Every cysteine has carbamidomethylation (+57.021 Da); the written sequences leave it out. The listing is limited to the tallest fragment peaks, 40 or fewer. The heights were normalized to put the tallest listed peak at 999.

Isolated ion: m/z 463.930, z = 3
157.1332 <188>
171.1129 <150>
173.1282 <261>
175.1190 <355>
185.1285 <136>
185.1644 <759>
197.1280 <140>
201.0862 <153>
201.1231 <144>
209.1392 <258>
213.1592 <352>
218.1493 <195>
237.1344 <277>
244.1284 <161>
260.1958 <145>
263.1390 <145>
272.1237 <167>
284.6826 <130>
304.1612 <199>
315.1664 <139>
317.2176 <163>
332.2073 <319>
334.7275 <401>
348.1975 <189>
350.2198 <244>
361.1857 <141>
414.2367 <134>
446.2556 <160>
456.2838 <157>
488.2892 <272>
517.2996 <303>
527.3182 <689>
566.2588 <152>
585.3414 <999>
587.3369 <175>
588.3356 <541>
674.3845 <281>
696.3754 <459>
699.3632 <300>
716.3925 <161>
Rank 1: KDVLAFQAAEVAK (prob. 0.99)
Elemental formula: C63H104N16O19
Backbone bonds with an ion: 9 of 12
Neutral mass: 1388.768 Da
Order not fixed by the main ion series: K1-D2, V3-L4, A12-K13
Fragment matches: 201.1231 [y(2)-NH3]; 218.1493 [y(2)]; 244.1284 [b(2)]; 272.1237 [internal AAE]; 317.2176 [y(3)]; 446.2556 [y(4)]; 456.2838 [b(4)]; 517.2996 [y(5)]; 527.3182 [b(5)]; 588.3356 [y(6)]; 674.3845 [b(6)]; 699.3632 [y(7)-NH3]; 716.3925 [y(7)]

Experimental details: The biological source of the sample is Nicotiana benthamiana. Recorded for this sample: material: leaf; treatment: AZD-8055 (TOR inhibitor); dose: 10 µM. Cleaved with trypsin. Peptides were fragmented with HCD and the spectra were recorded on Q Exactive.